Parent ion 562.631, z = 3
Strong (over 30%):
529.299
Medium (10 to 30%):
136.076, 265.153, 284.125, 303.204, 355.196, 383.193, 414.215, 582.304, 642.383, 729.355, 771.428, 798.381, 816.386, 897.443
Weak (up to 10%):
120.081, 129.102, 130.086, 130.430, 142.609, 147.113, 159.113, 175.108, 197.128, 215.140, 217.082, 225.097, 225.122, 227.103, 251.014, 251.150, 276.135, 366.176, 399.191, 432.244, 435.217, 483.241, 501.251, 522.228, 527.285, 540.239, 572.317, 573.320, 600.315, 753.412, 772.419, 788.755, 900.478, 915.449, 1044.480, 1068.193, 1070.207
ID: YIHSVESVEIPEGVK
How sure: almost certain
PTMs: none
Monoisotopic mass: 1684.8672 Da
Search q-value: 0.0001
Protein: Large ribosomal subunit protein uL6 alpha-beta domain-containing protein (BJF96_g2285, A0A2J8ETP8)
Taxon: Verticillium dahliae
Neutral mass: 1684.871 Da
Interpreted peaks:
m/z 147.113: y1
m/z 303.204: y3
m/z 432.244: y4
m/z 529.299: y5
m/z 265.153: y5^2+
m/z 642.383: y6
m/z 771.428: y7
m/z 414.215: b3
m/z 501.251: b4
m/z 600.315: b5
m/z 729.355: b6
m/z 816.386: b7
m/z 915.449: b8
m/z 129.102: y1-18
m/z 130.086: y1-17
m/z 753.412: y7-18
m/z 483.241: b4-18
m/z 582.304: b5-18
m/z 798.381: b7-18
m/z 897.443: b8-18
m/z 572.317: a5
m/z 217.082: ES internal
m/z 225.097: HS internal
m/z 227.103: PE internal
m/z 251.150: IH internal
m/z 284.125: PEG internal
m/z 383.193: PEGV internal
m/z 136.076: Imm-Y

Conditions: organism=Verticillium dahliae JR2. Sample conditions: strain: JR2; material: mycelium; medium: potato dextrose medium; time: 72 h growth; extract: GFP-Trap affinity pull-down. Digestion of the proteins employed trypsin. Instrument = Q Exactive HF. The peak lists were processed by MaxQuant, which moves fragments of known charge to their 1+ m/z.